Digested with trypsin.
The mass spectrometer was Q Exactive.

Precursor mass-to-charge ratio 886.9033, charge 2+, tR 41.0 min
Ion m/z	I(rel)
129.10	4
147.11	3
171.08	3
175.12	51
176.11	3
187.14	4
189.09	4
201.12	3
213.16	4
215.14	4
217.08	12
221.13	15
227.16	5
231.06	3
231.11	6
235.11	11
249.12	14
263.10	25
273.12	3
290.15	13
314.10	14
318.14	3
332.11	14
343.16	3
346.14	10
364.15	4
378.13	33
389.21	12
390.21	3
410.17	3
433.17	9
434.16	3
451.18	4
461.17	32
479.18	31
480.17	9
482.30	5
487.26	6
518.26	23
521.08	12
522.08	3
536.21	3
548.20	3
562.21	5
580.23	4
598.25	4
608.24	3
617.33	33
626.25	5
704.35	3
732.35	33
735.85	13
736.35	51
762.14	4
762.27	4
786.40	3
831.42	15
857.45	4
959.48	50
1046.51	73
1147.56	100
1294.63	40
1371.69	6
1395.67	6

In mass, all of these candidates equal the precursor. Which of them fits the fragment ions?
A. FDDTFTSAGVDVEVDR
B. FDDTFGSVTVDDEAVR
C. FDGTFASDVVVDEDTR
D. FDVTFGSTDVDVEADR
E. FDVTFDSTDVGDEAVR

A (FDDTFTSAGVDVEVDR).

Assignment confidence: 0.99
Identified fragments: 1147.56 y11, 1046.51 y10, 175.12 y1, 959.48 y9, 1294.63 y12, 732.35 y6, 378.13 b3, 617.33 y5, 461.17 b4-H2O, 479.18 b4, 263.10 b2, 518.26 y4, 831.42 y7, 221.13 TF-CO internal, 314.10 DDT-H2O internal, 249.12 TF internal, 332.11 DDT internal, 290.15 y2, 217.08 DT internal, 389.21 y3, 235.11 a2, 346.14 DTF-H2O internal, 231.11 TF-H2O internal, 1395.67 y13, 626.25 b5, 364.15 DTF internal, 451.18 a4, 189.09 TS internal, 598.25 a5, 608.24 b5-H2O, 171.08 TS-H2O internal, 231.06 DD internal, 343.16 AGVD internal, 273.12 y2-NH3